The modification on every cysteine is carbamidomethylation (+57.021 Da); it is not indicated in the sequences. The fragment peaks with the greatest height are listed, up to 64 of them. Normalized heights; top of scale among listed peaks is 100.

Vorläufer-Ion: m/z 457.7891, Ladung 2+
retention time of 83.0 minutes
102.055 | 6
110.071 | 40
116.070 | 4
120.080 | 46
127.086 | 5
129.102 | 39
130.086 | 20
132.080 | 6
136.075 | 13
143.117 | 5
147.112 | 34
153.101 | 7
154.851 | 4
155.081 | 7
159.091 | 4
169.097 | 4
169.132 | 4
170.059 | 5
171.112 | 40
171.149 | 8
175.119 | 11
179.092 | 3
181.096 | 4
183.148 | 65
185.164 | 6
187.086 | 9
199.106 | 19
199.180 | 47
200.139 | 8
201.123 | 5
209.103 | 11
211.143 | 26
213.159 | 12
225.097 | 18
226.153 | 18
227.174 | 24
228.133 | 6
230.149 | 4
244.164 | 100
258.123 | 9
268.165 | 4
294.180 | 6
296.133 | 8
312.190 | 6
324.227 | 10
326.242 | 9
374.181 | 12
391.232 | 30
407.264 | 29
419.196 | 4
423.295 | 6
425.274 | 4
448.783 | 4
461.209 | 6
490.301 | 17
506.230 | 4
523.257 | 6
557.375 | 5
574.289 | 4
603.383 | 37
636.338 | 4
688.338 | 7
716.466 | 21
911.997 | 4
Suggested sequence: TPIIVFPK - near certain
Mods: none
Chemical formula: C46H75N9O10
Calculated monoisotopic mass: 913.5637 Da
Precursor mass error: -0.0 ppm
Cleavages seen: 7 of 7
From protein: Membrane morphogenesis protein (DASC09_011270, A0AAV5QGQ3)
Position in protein: 1328-1335
Observed mass: 913.564 Da
Peaks accounted for: 244.164 y2; 183.148 internal-PI-CO; 199.180 internal-II-CO; 120.080 imm. F; 171.112 a2; 129.102 y1-H2O; 603.383 y5; 147.112 y1; 391.232 y3; 407.264 y7++; 211.143 internal-PI; 227.174 internal-II; 716.466 y6; 130.086 y1-NH3; 199.106 b2; 226.153 y2-H2O; 490.301 y4; 213.159 internal-IV; 324.227 internal-PII; 326.242 internal-IIV; 294.180 b3-H2O; 312.190 b3; 423.295 internal-PIIV; 185.164 internal-IV-CO; 448.783 precursor-H2O++; 181.096 b2-H2O; 425.274 b4

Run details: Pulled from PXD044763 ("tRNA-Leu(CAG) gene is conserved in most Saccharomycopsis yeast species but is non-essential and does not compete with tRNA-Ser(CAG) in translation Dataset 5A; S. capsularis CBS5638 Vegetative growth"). Organism of origin: Saccharomycopsis capsularis. Experimental condition: strain: CBS5638; material: cells; time: 3 days (vegetative growth); medium: YPD agar. Enzyme: trypsin. Setup: Q Exactive, HCD.